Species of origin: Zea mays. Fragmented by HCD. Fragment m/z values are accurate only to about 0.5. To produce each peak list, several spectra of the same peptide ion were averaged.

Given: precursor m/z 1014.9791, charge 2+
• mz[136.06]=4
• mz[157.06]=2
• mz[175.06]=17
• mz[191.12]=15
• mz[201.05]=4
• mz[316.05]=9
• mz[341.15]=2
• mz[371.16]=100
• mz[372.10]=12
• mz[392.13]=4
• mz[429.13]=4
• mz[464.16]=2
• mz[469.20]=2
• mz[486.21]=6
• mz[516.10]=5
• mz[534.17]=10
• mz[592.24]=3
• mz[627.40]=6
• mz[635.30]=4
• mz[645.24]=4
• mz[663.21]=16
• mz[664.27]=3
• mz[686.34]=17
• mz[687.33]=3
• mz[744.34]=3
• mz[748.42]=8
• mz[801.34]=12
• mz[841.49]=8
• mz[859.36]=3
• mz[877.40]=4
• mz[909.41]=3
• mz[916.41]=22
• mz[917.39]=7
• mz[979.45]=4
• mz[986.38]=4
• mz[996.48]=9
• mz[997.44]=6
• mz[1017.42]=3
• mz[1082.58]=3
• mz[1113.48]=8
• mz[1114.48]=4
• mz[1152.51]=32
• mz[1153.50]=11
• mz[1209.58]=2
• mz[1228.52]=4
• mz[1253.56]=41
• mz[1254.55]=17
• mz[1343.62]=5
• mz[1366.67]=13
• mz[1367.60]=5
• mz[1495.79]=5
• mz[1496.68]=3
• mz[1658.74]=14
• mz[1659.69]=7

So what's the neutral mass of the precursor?
The expression (m/z − 1.00728) × 2 evaluates to 2027.944 Da.

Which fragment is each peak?
157.06 is y1-H2O, 175.06 is y1, 191.12 is a2, 201.05 is b2-H2O, 371.16 is y3, 372.10 is y3 13C, 469.20 is y4-NH3, 486.21 is y4, 516.10 is b5-H2O, 534.17 is b5, 627.40 is y11 2+, 635.30 is a6, 645.24 is b6-H2O, 663.21 is b6, 664.27 is b6 13C, 686.34 is y6, 687.33 is y6 13C, 748.42 is y13 2+ or a7, 801.34 is y7, 841.49 is y15 2+, 859.36 is b8-H2O, 877.40 is b8, 916.41 is y8, 917.39 is y8 13C, 979.45 is y17 2+, 986.38 is a9, 996.48 is b9-H2O, 1113.48 is b10, 1114.48 is b10 13C, 1152.51 is y10, 1153.50 is y10 13C, 1228.52 is b11, 1253.56 is y11, 1254.55 is y11 13C, 1343.62 is b12, 1366.67 is y12, 1367.60 is y12 13C, 1495.79 is y13, 1496.68 is y13 13C, 1658.74 is b15, 1659.69 is b15 13C

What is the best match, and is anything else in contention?
#1 AFEDAEITHVDDTVDPVR: 0.99

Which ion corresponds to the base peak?
The peak at m/z 371.16 is y3: the last 3 residues (PVR), charge 1+.

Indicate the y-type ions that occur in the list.
y1, y3, y4, y6, y7, y8, y10, y11, y12, y13, y15 and y17.

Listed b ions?
b5, b6, b8, b10, b11, b12 and b15.